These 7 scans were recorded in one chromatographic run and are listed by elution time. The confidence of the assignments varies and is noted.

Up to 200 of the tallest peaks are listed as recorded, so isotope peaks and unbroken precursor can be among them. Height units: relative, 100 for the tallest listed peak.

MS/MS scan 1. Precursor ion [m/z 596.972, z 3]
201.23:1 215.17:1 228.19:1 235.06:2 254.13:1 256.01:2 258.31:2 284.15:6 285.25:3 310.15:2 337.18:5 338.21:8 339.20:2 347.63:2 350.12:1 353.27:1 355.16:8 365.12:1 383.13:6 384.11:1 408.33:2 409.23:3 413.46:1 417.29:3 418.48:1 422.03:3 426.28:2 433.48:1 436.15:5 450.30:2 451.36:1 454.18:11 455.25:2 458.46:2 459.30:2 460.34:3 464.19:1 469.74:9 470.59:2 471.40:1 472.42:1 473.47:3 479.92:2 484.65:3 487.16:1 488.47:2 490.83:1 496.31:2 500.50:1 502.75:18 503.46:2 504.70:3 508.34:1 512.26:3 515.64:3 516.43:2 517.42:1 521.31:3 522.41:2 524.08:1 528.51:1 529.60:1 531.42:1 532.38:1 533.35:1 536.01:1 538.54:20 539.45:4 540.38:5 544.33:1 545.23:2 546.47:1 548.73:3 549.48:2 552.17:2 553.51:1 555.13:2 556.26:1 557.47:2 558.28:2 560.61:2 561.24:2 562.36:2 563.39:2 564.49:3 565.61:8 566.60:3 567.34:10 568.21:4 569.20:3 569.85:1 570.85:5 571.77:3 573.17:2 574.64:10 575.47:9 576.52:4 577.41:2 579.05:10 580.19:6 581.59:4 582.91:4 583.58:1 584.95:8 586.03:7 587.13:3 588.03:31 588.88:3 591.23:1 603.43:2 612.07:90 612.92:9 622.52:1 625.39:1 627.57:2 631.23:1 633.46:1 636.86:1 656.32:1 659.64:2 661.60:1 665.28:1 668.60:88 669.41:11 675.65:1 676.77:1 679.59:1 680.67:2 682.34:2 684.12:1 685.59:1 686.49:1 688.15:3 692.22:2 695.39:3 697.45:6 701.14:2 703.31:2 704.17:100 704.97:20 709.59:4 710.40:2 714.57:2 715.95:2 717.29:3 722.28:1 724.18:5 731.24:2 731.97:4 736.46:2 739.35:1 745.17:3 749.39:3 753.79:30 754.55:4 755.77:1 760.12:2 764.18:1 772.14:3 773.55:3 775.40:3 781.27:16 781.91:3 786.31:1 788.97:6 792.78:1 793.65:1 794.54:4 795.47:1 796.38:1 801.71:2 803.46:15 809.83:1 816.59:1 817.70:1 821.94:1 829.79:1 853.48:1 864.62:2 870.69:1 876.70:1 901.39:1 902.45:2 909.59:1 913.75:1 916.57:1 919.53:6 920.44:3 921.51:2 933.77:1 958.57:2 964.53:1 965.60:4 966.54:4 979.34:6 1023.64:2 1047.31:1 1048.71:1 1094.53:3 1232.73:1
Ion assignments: 450.30 [y3]; 919.53 [y7]; 538.54 [y8++]; 612.07 [y9++]; 668.60 [y10++]; 704.17 [y11++]; 469.74 [y11+++]; 753.79 [y12++]; 502.75 [y12+++]; 284.15 [b3]; 383.13 [b4]; 454.18 [b5]; 567.34 [b6]; 384.11 [b4 M+1]; 455.25 [b5 M+1]; 568.21 [b6 M+1]; 920.44 [y7 M+1]
Best hit: D[Dehydrated]GEVALFRPEENFKR
Est. probability: 0.45
Close rivals: DGE[Dehydrated]VALFRPEENFKR (0.40)
Precursor neutral mass: 1787.894 Da

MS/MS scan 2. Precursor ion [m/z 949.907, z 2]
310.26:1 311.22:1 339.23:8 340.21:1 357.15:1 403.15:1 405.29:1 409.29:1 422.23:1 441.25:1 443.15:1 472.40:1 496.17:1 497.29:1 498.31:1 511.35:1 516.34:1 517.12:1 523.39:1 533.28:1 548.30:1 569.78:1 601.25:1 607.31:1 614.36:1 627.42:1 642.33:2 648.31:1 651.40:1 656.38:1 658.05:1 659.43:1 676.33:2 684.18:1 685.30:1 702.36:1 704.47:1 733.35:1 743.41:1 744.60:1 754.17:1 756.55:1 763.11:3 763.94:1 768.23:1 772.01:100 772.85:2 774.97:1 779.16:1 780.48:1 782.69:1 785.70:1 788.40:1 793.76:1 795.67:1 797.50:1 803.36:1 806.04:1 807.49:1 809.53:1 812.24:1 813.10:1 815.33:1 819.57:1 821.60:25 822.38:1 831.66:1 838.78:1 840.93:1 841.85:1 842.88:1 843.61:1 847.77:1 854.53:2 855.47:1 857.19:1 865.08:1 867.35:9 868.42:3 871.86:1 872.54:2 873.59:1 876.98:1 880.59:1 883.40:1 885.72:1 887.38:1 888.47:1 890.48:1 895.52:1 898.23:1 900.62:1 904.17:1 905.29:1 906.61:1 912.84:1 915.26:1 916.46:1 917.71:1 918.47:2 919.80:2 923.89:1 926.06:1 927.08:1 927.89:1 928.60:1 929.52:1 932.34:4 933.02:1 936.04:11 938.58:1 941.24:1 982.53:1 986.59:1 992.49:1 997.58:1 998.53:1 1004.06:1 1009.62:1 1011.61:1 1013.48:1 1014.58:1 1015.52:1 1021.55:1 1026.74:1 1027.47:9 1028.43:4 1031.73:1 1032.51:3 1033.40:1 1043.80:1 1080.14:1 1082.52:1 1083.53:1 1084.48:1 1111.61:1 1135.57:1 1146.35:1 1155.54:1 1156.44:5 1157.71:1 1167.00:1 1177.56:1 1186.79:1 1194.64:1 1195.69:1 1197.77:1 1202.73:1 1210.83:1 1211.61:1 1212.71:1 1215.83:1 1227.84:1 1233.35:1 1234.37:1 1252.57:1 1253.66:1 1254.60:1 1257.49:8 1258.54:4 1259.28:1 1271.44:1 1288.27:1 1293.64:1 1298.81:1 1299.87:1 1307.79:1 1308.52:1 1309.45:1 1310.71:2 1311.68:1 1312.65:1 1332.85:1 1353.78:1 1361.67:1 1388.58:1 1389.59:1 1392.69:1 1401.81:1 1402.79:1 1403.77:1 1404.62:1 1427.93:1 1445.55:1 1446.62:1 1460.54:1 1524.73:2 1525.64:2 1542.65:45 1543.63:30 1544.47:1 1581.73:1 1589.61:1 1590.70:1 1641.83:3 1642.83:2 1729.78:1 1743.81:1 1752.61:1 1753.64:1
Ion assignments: 867.35 [y7]; 1027.47 [y8]; 1156.44 [y9]; 1257.49 [y10]; 1542.65 [y13]; 772.01 [y13++]; 1641.83 [y14]; 821.60 [y14++]; 1032.51 [b9]; 1524.73 [y13-H2O]; 339.23 [b3-H2O]; 868.42 [y7 M+1]; 1028.43 [y8 M+1]; 1033.40 [b9 M+1]; 1258.54 [y10 M+1]; 1525.64 [y13-H2O M+1]; 1543.63 [y13 M+1]; 1642.83 [y14 M+1]
Best hit: [Carbamidomethyl]-ISVPGMTEC[Carbamidomethyl]PNC[Carbamidomethyl]GEYK
Est. probability: 0.85
Close rivals: n/a
Explained intensity: 66%
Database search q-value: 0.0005
Precursor neutral mass: 1897.799 Da

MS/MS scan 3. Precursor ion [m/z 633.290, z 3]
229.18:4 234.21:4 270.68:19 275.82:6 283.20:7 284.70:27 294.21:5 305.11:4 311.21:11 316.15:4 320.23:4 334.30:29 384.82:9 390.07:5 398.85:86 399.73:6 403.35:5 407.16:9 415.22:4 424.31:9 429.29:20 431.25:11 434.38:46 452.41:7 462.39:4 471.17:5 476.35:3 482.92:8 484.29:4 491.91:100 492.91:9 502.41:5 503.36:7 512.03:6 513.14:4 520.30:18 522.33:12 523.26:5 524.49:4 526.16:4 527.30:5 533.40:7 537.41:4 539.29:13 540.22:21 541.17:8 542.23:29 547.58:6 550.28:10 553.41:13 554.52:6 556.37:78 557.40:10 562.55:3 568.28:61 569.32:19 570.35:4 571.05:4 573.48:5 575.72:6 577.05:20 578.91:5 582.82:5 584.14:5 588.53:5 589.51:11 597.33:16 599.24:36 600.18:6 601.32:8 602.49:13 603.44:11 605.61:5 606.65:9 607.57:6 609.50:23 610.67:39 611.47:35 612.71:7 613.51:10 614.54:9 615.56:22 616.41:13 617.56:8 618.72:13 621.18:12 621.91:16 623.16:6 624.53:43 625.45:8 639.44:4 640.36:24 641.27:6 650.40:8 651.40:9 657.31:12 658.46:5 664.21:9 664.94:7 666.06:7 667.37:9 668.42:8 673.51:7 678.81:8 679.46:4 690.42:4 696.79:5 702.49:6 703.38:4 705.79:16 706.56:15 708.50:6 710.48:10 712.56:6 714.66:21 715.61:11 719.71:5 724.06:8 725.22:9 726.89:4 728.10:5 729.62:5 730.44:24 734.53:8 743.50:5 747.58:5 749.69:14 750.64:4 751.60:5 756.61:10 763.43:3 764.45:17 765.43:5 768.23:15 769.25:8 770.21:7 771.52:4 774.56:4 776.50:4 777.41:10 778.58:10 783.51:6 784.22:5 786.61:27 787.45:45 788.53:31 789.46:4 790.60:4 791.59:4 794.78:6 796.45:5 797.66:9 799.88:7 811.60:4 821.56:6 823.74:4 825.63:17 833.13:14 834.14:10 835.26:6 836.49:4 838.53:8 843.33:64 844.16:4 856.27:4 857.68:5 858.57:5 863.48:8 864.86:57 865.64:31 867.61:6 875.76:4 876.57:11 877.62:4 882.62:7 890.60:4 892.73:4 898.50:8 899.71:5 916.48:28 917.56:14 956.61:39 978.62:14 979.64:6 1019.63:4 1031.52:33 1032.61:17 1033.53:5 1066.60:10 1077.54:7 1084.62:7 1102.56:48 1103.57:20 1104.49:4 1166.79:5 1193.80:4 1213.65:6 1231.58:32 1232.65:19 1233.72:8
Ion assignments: nothing assigned
Best hit: unknown
Precursor neutral mass: 1896.848 Da

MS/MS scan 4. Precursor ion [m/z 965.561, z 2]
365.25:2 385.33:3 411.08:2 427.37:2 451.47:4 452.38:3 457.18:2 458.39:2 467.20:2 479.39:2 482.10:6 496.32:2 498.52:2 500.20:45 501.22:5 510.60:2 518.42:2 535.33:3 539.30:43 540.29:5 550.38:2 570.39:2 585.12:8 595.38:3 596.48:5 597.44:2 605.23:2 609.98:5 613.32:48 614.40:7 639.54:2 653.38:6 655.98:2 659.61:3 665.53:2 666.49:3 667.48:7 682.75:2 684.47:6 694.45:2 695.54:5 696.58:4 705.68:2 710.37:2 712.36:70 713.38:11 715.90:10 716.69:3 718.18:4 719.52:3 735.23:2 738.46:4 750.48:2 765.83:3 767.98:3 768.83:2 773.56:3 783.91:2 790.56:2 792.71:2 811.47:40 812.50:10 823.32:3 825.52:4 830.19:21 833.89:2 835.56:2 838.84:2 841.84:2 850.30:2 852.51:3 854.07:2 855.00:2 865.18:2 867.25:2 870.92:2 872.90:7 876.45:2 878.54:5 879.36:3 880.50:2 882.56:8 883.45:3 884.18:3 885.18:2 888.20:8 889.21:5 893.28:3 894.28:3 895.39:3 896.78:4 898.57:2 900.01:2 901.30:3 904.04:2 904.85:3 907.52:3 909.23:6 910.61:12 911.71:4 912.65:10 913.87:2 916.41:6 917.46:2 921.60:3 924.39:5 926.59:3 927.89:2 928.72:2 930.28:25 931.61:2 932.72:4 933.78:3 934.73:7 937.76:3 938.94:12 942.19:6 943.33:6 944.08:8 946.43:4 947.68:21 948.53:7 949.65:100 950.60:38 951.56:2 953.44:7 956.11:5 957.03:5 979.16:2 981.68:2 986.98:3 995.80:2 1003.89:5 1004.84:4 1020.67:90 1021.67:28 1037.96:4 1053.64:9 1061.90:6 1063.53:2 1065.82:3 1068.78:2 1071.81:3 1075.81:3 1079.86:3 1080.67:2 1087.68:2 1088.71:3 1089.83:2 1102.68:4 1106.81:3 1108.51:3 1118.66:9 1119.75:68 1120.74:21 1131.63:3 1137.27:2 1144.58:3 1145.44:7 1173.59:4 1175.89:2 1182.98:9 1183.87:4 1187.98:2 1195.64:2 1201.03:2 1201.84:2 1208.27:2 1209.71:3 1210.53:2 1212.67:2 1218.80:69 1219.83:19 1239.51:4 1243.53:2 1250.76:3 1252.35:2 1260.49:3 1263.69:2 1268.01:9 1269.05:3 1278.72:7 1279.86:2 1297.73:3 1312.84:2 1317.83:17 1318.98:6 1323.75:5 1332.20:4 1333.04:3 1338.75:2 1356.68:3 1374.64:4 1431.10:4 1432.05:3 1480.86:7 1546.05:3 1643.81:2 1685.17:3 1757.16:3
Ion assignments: 539.30 [y5]; 667.48 [y6]; 738.46 [y7]; 852.51 [y8]; 949.65 [y9]; 1020.67 [y10]; 1119.75 [y11]; 1218.80 [y12]; 1317.83 [y13]; 715.90 [y14++]; 830.19 [y16++]; 500.20 [b4]; 613.32 [b5]; 712.36 [b6]; 811.47 [b7]; 910.61 [b8]; 1263.69 [b12]; 1102.68 [y11-NH3]; 595.38 [b5-H2O]; 694.45 [b6-H2O]; 684.47 [a6]; 882.56 [a8]; 501.22 [b4 M+1]; 540.29 [y5 M+1]; 614.40 [b5 M+1]; 713.38 [b6 M+1]; 812.50 [b7 M+1]; 911.71 [b8 M+1]; 950.60 [y9 M+1]; 1021.67 [y10 M+1]; 1120.74 [y11 M+1]; 1219.83 [y12 M+1]; 1318.98 [y13 M+1]
Best hit: [Carbamidomethyl]-VDLDLVVVAPNAKPPVAR
Est. probability: 0.70
Close rivals: n/a
Precursor neutral mass: 1929.107 Da

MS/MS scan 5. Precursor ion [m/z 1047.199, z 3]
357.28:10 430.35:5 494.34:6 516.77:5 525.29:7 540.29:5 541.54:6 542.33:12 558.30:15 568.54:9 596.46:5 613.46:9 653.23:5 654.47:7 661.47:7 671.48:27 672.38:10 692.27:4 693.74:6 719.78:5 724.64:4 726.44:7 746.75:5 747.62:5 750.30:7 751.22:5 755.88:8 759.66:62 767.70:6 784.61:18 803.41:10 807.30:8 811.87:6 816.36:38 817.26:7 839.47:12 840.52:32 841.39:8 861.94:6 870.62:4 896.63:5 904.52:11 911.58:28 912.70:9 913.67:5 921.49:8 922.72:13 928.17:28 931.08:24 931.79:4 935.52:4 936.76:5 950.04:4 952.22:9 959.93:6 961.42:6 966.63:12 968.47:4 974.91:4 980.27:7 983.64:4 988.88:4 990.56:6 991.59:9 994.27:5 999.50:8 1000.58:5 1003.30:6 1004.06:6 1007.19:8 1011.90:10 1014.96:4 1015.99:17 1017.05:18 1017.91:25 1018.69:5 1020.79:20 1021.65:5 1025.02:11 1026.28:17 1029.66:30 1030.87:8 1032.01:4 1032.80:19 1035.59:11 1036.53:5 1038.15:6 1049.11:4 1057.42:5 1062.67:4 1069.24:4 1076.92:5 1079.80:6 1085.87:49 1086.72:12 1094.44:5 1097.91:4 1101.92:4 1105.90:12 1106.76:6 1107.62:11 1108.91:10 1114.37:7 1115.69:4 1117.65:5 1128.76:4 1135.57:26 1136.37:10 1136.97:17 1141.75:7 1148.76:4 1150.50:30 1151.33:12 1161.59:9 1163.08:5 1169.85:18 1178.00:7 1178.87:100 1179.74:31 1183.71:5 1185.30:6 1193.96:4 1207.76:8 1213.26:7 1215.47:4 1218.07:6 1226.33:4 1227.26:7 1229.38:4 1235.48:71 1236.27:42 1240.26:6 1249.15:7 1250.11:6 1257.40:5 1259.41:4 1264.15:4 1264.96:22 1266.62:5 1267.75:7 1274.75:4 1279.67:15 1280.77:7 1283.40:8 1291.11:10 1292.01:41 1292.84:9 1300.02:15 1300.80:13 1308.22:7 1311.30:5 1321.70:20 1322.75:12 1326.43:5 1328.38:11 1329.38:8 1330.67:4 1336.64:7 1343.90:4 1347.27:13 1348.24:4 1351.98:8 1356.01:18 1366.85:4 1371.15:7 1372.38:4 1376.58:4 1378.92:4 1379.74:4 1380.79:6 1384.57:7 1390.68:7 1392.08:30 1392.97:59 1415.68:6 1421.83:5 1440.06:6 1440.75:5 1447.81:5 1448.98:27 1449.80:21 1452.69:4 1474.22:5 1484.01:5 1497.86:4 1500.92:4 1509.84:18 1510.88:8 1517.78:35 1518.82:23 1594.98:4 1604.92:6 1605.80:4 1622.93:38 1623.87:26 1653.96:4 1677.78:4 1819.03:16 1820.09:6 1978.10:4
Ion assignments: 357.28 [y3]; 542.33 [y5]; 613.46 [y6]; 726.44 [y7]; 840.52 [y8]; 911.58 [y9]; 1135.57 [y11]; 568.54 [y11++]; 1321.70 [y12]; 1517.78 [y14]; 759.66 [y14++]; 816.36 [y15++]; 931.08 [y17++]; 1017.05 [y19++]; 1085.87 [y20++]; 1178.87 [y22++]; 1235.48 [y23++]; 1292.01 [y24++]; 1356.01 [y25++]; 904.52 [y25+++]; 928.17 [y26+++]; 1448.98 [y27++]; 430.35 [b4]; 558.30 [b5]; 671.48 [b6]; 784.61 [b7]; 1107.62 [b10]; 1279.67 [b12]; 1380.79 [b13]; 1509.84 [b14]; 1622.93 [b15]; 1819.03 [b17]; 1300.02 [b24++]; 1328.38 [b25++]; 1392.08 [b26++]; 1169.85 [y22-H2O++]; 1150.50 [b21++ or y21++]; 672.38 [b6 M+1]; 912.70 [y9 M+1]; 1136.37 [y11 M+1]; 1280.77 [b12 M+1]; 1322.75 [y12 M+1]; 1510.88 [b14 M+1]; 1518.82 [y14 M+1]; 1623.87 [b15 M+1]; 1820.09 [b17 M+1]
Best hit: [Carbamidomethyl]-SVDAQIIGEHGDTELPVWSHANIAGQPLK
Est. probability: 0.50
Close rivals: SVD[Carbamidomethyl]AQIIGEHGDTELPVWSHANIAGQPLK (0.05)
Precursor neutral mass: 3138.575 Da

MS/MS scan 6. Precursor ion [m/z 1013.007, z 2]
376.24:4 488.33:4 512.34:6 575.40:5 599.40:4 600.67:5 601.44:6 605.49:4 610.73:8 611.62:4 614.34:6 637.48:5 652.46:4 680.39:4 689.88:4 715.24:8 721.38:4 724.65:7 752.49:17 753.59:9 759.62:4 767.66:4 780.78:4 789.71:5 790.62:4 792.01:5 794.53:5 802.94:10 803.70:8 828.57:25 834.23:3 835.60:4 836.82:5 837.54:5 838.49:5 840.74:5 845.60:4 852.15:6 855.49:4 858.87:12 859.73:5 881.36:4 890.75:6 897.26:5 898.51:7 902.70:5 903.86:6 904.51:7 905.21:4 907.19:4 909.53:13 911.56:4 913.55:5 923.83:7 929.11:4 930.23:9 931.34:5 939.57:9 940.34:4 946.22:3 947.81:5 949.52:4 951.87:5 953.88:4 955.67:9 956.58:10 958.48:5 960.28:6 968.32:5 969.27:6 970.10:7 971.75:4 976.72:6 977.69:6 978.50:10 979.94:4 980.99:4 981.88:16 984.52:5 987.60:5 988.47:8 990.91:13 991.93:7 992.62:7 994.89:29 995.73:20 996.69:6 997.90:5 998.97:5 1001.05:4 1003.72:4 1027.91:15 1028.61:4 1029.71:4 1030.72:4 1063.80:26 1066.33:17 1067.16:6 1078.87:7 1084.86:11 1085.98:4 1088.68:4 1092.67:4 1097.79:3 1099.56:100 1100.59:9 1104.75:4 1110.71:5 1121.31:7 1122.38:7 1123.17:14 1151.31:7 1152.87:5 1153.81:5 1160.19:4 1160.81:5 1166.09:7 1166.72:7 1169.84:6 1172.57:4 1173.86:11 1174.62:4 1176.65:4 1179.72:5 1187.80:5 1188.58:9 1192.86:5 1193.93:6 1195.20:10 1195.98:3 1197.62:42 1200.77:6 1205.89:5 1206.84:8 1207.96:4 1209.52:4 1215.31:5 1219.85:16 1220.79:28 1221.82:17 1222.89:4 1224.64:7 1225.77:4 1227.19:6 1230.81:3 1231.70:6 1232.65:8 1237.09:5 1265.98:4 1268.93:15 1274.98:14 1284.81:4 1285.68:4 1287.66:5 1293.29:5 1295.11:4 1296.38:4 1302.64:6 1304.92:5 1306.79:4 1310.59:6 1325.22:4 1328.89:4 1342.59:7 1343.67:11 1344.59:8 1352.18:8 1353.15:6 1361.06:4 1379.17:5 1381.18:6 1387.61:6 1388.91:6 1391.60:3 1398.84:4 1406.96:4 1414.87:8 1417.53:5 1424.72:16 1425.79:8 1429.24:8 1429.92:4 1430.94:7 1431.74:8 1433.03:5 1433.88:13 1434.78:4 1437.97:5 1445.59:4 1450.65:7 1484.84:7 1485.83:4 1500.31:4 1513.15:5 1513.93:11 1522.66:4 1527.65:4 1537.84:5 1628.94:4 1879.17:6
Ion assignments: 512.34 [y4]; 724.65 [y6]; 1110.71 [y9]; 1197.62 [y10]; 1424.72 [y12]; 1537.84 [y13]; 488.33 [b4]; 601.44 [b5]; 828.57 [b7]; 1173.86 [b10]; 1414.87 [b12]; 1513.93 [b13]; 1628.94 [b14]; 1092.67 [y9-H2O]; 1179.72 [y10-H2O]; 1425.79 [y12 M+1]
Best hit: [Carbamidomethyl]-TTDILNISEEQLVDYSK
Est. probability: 0.35
Close rivals: n/a
Precursor neutral mass: 2023.999 Da

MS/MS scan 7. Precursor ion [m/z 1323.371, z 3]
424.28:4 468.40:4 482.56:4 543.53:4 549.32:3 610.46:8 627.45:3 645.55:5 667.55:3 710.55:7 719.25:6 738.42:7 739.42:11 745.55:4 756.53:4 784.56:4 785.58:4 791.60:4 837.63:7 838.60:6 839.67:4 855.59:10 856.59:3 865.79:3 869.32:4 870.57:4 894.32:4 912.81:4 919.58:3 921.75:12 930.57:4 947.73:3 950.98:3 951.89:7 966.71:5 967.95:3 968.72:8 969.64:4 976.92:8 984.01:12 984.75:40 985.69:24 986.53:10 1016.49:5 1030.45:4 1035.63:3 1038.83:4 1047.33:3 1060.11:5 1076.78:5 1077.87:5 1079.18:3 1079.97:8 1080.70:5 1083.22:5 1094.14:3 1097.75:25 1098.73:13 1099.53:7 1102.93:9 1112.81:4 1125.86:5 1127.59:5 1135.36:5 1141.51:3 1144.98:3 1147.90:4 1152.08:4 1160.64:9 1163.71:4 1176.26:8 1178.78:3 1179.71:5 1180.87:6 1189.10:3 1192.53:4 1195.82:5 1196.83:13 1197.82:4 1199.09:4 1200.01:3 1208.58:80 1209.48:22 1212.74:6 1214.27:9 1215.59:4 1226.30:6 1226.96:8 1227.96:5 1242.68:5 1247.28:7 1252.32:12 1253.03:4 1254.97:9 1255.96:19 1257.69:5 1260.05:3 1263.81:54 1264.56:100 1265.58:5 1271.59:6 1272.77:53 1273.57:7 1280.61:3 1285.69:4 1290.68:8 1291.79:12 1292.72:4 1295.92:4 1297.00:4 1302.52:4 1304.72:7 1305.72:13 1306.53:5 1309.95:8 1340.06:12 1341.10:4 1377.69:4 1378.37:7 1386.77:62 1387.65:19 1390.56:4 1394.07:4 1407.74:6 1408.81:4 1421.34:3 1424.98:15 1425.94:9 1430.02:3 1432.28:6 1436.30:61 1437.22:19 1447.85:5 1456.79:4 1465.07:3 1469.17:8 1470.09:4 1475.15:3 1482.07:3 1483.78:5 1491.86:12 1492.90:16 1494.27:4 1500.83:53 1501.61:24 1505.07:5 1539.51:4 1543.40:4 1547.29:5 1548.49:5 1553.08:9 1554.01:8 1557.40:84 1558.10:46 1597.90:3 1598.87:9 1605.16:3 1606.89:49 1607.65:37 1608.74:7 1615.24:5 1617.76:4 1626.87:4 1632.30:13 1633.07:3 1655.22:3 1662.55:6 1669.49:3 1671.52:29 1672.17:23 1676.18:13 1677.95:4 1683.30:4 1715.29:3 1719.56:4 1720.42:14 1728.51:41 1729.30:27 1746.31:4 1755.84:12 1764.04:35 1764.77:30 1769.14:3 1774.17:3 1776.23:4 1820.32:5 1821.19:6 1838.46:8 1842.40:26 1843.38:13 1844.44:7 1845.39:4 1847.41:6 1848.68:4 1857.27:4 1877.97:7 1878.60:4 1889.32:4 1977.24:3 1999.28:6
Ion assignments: 645.55 [y5]; 984.75 [y8]; 1226.96 [y10]; 1340.06 [y11]; 1842.40 [y15]; 921.75 [y15++]; 1102.93 [y18++]; 1208.58 [y20++]; 1272.77 [y21++]; 1386.77 [y23++]; 1500.83 [y25++]; 1557.40 [y26++]; 1606.89 [y27++]; 1671.52 [y28++]; 1728.51 [y29++]; 1764.04 [y30++]; 1214.27 [y31+++]; 855.59 [b9]; 968.72 [b10]; 1196.83 [b12]; 1309.95 [b13]; 1424.98 [b14]; 1553.08 [b15]; 1492.90 [b27++]; 1263.81 [y21-H2O++]; 739.42 [b8-NH3]; 1291.79 [b13-H2O]; 1097.75 [y9 or b11]; 1436.30 [b26++ or y24++]; 856.59 [b9 M+1]; 969.64 [b10 M+1]; 985.69 [y8 M+1]; 1197.82 [b12 M+1]; 1227.96 [y10 M+1]; 1292.72 [b13-H2O M+1]; 1341.10 [y11 M+1]; 1425.94 [b14 M+1]; 1554.01 [b15 M+1]; 1843.38 [y15 M+1]
Best hit: GGVDLANEVLEVIDQPN[Deamidated]SFKPLYELELPLEQKIEK
Est. probability: 0.85
Close rivals: GGVDLANEVLEVIDQ[Deamidated]PNSFKPLYELELPLEQKIEK (0.10)
Explained intensity: 45%
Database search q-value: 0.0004
Precursor neutral mass: 3967.091 Da

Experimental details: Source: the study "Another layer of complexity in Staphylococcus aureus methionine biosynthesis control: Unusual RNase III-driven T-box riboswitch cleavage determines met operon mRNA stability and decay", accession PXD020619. The specimen is from Staphylococcus aureus subsp. aureus str. Newman. Recorded for this sample: strain: Newman; material: cells; medium: chemically defined medium without methionine; treatment: methionine addition after methionine deprivation; dose: 10 mM methionine; time: 60 min after methionine addition; method: Orbitrap Elite, label-free. Cleavage enzyme: trypsin. Fragmented by CID. The fragment scans are low resolution (about ±0.5 m/z).